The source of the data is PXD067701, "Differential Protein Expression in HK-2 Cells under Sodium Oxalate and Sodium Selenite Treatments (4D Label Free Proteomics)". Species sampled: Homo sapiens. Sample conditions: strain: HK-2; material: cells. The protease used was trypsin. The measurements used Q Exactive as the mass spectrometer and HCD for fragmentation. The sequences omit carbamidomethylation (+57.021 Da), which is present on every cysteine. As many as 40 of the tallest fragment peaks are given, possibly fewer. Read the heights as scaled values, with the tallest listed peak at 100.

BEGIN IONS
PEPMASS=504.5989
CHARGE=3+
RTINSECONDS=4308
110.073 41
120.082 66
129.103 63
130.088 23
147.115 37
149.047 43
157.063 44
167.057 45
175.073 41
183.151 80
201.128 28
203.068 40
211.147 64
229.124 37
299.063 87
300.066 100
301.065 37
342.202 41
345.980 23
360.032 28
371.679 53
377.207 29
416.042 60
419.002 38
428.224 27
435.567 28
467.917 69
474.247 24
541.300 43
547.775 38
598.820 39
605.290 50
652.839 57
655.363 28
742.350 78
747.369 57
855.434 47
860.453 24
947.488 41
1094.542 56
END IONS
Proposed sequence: SDLDLLLHMNNAR - 99%
Mods: none; Chemical formula: C63H106N20O21S; Theoretical neutral mass: 1510.7562 Da; Backbone bonds with an ion: 7 of 12; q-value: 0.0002; Protein: Protein THEM6 (THEM6, Q8WUY1); Residues: 57-69; Species: Homo sapiens; Observed mass: 1510.775 Da; Order not shown by the fragments: S1-D2, N10-R13
Fragment annotation: y6 at 742.35, y6²⁺ at 371.68, y5 at 605.29, y7 at 855.43, y9²⁺ at 541.30, Imm-H at 110.07, a2 at 175.07, b2 at 203.07, y10²⁺ at 598.82, y11²⁺ at 655.36, y7²⁺ at 428.22, y4 at 474.25